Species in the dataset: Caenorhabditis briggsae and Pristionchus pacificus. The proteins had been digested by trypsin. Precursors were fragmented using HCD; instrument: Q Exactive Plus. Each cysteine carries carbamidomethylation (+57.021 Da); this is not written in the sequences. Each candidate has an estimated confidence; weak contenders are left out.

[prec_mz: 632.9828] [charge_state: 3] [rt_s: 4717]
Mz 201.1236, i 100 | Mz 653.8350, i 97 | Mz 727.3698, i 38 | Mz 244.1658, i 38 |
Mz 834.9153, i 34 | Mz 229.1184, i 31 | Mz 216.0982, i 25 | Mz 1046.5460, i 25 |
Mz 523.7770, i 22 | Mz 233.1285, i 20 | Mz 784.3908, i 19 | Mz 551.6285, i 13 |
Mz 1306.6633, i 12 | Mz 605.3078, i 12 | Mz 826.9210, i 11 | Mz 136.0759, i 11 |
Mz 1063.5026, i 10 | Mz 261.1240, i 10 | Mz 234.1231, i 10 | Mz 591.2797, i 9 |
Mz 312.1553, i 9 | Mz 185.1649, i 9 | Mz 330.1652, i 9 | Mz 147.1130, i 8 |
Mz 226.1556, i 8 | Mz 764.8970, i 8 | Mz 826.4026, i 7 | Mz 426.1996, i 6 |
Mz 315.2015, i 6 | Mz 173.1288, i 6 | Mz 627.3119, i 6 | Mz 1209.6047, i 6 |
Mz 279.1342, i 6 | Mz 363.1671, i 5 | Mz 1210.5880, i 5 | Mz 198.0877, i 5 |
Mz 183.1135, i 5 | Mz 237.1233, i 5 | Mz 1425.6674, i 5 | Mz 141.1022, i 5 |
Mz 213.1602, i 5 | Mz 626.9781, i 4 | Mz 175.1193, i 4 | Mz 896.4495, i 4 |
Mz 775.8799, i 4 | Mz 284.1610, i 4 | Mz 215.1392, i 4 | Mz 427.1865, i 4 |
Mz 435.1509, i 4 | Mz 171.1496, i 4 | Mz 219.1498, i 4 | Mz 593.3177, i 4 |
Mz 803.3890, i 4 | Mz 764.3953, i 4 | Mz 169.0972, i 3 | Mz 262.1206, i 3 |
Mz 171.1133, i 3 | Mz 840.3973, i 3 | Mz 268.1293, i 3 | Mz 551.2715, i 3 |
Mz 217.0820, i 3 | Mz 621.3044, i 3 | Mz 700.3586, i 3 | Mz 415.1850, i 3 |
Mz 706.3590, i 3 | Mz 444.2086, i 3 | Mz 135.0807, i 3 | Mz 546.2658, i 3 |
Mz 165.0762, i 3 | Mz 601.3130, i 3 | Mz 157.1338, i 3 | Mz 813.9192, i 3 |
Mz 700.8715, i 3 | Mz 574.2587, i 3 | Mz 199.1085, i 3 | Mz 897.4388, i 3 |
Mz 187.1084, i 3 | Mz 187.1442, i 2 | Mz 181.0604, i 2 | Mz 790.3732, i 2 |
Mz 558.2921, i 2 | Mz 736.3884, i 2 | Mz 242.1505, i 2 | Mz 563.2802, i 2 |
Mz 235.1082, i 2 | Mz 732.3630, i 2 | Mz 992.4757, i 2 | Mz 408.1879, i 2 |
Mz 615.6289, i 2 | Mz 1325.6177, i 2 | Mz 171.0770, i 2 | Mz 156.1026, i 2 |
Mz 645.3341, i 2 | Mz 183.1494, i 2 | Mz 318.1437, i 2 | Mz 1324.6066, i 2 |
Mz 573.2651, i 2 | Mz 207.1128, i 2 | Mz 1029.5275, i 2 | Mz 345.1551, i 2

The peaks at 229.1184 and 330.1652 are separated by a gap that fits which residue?
The spacing of 101.0468 matches threonine (T), whose residue mass is 101.0477.

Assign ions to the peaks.
147.11 = y1+; 244.17 = y2+; 315.20 = y3+; 706.36 = y6+; 1046.55 = y9+; 523.78 = y9++; 1209.60 = y10+; 605.31 = y10++; 1306.66 = y11+; 653.84 = y11++; 727.37 = y12++; 784.39 = y13++; 834.92 = y14++; 229.12 = b2+; 330.17 = b3+; 444.21 = b4+; 591.28 = b5+; 226.16 = y2-H2O+; 1029.53 = y9-NH3+; 775.88 = y13-NH3++; 826.40 = y14-NH3++; 312.16 = b3-H2O+; 426.20 = b4-H2O+; 427.19 = b4-NH3+; 573.27 = b5-H2O+; 201.12 = a2+; 563.28 = a5+; 626.98 = p-H2O+++; 627.31 = p-NH3+++; 141.10 = internal AP-CO; 169.10 = internal AP; 187.14 = internal LT-CO; 198.09 = internal TN-H2O; 207.11 = internal YA-CO; 215.14 = internal LT; 216.10 = internal TN; 233.13 = internal PY-CO; 234.12 = internal NF-CO; 235.11 = internal YA; 261.12 = internal PY; 262.12 = internal NF; 345.16 = internal TNF-H2O; 363.17 = internal TNF; 601.31 = internal PYPSR; 136.08 = Imm-Y

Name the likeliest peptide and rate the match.
DLTNFPYPSRPMYAPK
Assignment confidence: confident

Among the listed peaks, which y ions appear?
y1, y2, y3, y6, y9, y10, y11, y12, y13 and y14.

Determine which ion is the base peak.
Ion: a2+. m/z: 201.1236. Corresponds to the first 2 residues (DL), charge 1+, minus CO.

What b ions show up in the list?
b2, b3, b4 and b5.

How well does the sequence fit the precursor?
The computed m/z is 632.9819; the error is therefore +1.4 ppm.